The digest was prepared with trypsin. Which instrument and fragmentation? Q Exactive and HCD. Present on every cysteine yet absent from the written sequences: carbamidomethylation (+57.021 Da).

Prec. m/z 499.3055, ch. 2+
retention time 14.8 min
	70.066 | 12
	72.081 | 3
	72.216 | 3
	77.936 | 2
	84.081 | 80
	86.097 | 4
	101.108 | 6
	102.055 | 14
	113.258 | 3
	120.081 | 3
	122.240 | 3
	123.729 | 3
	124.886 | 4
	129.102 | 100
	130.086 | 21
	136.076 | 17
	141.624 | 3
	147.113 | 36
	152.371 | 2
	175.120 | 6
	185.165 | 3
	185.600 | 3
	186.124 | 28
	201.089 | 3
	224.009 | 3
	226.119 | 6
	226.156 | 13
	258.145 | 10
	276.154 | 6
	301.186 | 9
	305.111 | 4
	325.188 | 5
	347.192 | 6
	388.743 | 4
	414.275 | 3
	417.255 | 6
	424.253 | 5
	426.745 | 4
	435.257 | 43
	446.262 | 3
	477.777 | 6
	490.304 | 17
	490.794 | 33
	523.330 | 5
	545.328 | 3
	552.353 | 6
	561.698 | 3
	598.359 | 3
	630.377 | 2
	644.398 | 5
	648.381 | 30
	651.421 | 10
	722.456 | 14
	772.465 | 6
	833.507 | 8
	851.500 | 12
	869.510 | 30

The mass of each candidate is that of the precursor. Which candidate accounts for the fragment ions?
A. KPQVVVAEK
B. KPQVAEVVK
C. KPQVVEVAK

A. How many b and y ions match? 14 for A, 8 for B and 10 for C.

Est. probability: 0.99
Peak assignments: 147.113 is y1 | 276.154 is y2 | 347.192 is y3 | 446.262 is y4 | 545.328 is y5 | 644.398 is y6 | 772.465 is y7 | 869.510 is y8 | 435.257 is y8^2 | 226.156 is b2 | 552.353 is b5 | 651.421 is b6 | 722.456 is b7 | 851.500 is b8 | 129.102 is y1-H2O | 130.086 is y1-NH3 | 258.145 is y2-H2O | 426.745 is y8-NH3^2 | 417.255 is b8-H2O^2 | 101.108 is a1 | 490.304 is p-H2O^2 | 490.794 is p-NH3^2 | 226.119 is internal PQ | 325.188 is internal PQV | 424.253 is internal PQVV | 70.066 is imm P | 72.081 is imm V | 84.081 is imm K-NH3 | 102.055 is imm E